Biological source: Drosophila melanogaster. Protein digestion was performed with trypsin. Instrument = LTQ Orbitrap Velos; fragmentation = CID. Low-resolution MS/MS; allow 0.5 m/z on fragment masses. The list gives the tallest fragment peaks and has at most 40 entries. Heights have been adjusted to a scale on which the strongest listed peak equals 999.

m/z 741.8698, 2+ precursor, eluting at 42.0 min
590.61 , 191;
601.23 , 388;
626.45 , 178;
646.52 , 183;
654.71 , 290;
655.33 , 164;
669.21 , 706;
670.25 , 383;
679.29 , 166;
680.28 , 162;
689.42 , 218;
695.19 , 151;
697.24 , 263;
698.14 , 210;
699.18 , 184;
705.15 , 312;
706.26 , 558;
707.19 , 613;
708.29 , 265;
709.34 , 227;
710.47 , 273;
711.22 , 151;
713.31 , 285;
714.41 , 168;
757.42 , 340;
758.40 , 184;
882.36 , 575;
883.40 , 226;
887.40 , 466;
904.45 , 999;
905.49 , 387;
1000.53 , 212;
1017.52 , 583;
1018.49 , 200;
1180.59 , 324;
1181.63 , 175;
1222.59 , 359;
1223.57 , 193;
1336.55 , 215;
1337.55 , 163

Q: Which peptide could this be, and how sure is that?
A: SSGAYIFRPNENK [very strong, 99%]

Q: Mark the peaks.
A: y5 at 601.23, y10²⁺ at 626.45, y11²⁺ at 655.33, y6 at 757.42, y6+i at 758.40, b8 at 882.36, b8+i at 883.40, y7 at 904.45, y7+i at 905.49, y8-NH3 at 1000.53, y8 at 1017.52, y8+i at 1018.49, y9 at 1180.59, y9+i at 1181.63, b11 at 1222.59, b11+i at 1223.57, b12 at 1336.55, b12+i at 1337.55

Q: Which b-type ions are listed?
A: b8, b11 and b12.

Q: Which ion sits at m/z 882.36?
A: What appears at m/z 882.36 is b8, namely the first 8 residues (SSGAYIFR), charge 1+.